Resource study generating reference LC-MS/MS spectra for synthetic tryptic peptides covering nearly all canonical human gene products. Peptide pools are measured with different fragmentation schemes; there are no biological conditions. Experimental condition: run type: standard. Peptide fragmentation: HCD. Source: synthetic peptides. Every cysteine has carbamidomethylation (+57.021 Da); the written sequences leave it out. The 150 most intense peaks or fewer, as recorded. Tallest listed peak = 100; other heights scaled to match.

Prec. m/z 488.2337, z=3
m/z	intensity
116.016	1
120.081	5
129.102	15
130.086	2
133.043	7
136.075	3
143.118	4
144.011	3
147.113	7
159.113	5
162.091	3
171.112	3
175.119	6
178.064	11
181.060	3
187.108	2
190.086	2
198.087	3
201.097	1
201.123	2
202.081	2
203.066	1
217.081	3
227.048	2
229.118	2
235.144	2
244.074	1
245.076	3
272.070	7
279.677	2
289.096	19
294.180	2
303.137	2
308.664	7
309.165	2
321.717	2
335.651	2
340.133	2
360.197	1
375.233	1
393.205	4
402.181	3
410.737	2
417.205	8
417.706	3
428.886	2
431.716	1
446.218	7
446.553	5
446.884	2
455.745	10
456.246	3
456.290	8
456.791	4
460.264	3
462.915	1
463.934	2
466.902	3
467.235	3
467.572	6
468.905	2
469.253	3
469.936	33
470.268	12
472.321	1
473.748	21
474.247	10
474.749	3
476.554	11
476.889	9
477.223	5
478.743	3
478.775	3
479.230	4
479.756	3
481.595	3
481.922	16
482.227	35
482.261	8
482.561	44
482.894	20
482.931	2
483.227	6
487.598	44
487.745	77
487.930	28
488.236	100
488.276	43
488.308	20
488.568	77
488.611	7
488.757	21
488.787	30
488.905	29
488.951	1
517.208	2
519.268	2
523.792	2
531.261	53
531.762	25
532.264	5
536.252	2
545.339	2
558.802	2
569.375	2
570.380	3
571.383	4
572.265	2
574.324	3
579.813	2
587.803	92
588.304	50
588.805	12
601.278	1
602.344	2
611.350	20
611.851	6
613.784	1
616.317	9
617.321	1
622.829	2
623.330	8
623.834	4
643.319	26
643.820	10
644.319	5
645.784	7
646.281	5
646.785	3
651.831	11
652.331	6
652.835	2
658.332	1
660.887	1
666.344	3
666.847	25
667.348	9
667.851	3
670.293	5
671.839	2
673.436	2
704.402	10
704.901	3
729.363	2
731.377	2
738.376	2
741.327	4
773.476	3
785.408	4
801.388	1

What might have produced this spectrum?
CQIDICDRLNR
Confidence: very strong
Alternatives: none found

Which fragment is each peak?
488.236: precursor 3+ | 587.803: y9 2+ | 488.568: precursor 3+ iso1 | 531.261: y8 2+ | 588.304: y9 2+ iso1 | 482.561: precursor-NH3 3+ | 482.227: precursor-H2O 3+ | 643.319: y10-NH3 2+ | 531.762: y8 2+ iso1 | 473.748: y7 2+ | 482.894: precursor-NH3 3+ iso1 | 289.096: b2 | 588.805: y9 2+ iso2 | 651.831: y10 2+ | 643.820: y10-NH3 2+ iso1 | 474.247: y7 2+ iso1 | 417.205: y6 2+ | 133.043: a1 | 272.070: b2-NH3 | 483.227: precursor-NH3 3+ iso2 | 652.331: y10 2+ iso1 | 175.119: y1 | 644.319: y10-NH3 2+ iso2 | 532.264: y8 2+ iso2 | 402.181: b3 | 474.749: y7 2+ iso2 | 417.706: y6 2+ iso1 | 201.123: internal ID-CO | 652.835: y10 2+ iso2 | 279.677: y4 2+ | 517.208: b4 | 229.118: internal ID

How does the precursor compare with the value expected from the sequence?
Theoretical m/z = 488.2345, thus error = -1.6 ppm.

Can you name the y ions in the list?
y1, y4, y6, y7, y8, y9 and y10.

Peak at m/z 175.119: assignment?
Peak at m/z 175.119, assigned y1: the last residue (R), charge 1+.